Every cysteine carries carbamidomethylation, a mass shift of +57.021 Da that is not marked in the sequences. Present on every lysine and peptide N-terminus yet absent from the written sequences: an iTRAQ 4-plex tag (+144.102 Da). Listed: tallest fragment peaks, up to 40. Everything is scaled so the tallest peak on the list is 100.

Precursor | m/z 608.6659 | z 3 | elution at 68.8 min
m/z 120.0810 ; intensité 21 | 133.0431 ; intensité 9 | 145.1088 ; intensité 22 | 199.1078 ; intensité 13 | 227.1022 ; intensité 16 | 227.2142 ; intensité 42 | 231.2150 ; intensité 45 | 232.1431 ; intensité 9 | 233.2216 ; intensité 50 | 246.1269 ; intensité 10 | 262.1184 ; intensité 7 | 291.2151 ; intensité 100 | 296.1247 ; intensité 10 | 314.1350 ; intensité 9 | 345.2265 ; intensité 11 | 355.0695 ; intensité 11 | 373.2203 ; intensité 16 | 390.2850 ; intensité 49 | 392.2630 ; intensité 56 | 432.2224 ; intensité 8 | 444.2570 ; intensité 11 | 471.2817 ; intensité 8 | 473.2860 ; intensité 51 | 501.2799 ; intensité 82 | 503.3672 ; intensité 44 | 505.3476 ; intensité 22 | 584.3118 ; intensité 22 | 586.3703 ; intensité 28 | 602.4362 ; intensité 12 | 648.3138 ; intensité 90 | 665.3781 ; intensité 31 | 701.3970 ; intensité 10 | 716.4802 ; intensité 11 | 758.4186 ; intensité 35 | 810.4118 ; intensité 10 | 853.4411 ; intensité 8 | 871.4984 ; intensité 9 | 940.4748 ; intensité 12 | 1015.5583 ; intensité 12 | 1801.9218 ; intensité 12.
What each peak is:
291.2151 y1 +K
390.2850 y2 +V
503.3672 y3 +L
602.4362 y4 +V
716.4802 y5 +N
373.2203 b2 +ID
444.2570 b3 +A
501.2799 b4 +G
648.3138 b5 +M(ox)
810.4118 b7-64
345.2265 a2
473.2860 a4
199.1078 int(PE-28)
227.1022 int(PE)
262.1184 int(FN)
296.1247 int(PES-18)
314.1350 int(PES)
120.0810 imm F
145.1088 cleaved tag
Top hit: IDAGM(ox)PESFNVLVK
Probability: 99%
Competing matches: none
Calculated mass: 1822.9743 Da | Matched intensity: 57% | Bonds covered: 9 of 13 | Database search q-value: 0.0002 | Organism: Neisseria gonorrhoeae | Residues whose order the peaks leave open: I1-D2, P6-F9

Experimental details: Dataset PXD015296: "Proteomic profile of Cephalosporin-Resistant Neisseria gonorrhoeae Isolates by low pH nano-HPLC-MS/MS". Organism: Neisseria gonorrhoeae. The study compares the whole-cell proteomes of three extended-spectrum cephalosporin-resistant Neisseria gonorrhoeae clinical isolates with the susceptible reference strain ATCC 49226 to explore resistance mechanisms. All four strains were labelled with iTRAQ 4plex, mixed, and fractionated by high-pH reversed-phase chromatography before low-pH nano-LC-MS/MS. Recorded for this sample: material: cells; medium: GC agar; time: 20 h growth; extract: whole-cell lysate, tryptic peptides; itraq channels: reference strain ATCC 49226 (114) and three cephalosporin-resistant clinical isolates (115, 116, 117). Digested with trypsin. Which instrument? Q Exactive.